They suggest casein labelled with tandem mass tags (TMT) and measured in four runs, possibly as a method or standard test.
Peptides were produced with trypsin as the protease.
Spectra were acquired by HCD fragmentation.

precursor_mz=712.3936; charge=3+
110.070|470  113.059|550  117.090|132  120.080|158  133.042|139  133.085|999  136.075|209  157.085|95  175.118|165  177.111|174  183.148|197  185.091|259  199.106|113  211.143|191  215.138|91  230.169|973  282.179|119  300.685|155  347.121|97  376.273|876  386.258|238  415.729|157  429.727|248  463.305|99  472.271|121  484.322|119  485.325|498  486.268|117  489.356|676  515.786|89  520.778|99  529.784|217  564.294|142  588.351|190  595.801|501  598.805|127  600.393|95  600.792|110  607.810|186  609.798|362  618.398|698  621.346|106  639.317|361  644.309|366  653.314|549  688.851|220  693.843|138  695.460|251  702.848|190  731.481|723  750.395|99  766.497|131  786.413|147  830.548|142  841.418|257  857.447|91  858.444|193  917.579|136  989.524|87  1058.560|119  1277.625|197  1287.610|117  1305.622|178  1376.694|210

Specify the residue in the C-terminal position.
Lysine, i.e. K.

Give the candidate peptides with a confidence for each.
{"[TMT6plex]-VRDEELSC[Carbamidomethyl]SVLELK[TMT6plex]": "99%"}

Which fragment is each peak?
376.273 is y1, 489.356 is y2, 618.398 is y3, 731.481 is y4, 830.548 is y5, 917.579 is y6, 300.685 is b3²⁺, 858.444 is b5, 429.727 is b5²⁺, 486.268 is b6²⁺, 1058.560 is b7, 529.784 is b7²⁺, 609.798 is b8²⁺, 1305.622 is b9, 653.314 is b9²⁺, 702.848 is b10²⁺, 600.393 is y3-H2O, 841.418 is b5-NH3, 520.778 is b7-H2O²⁺, 600.792 is b8-H2O²⁺, 1287.610 is b9-H2O, 644.309 is b9-H2O²⁺, 693.843 is b10-H2O²⁺, 1277.625 is a9, 133.042 is Imm-C(cam), 230.169 is whole tag

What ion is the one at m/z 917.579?
That's y6 at m/z 917.579, in other words the last 6 residues (SVLELK), charge 1+.

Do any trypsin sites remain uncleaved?
No cut occurred after R2, so the count is 1.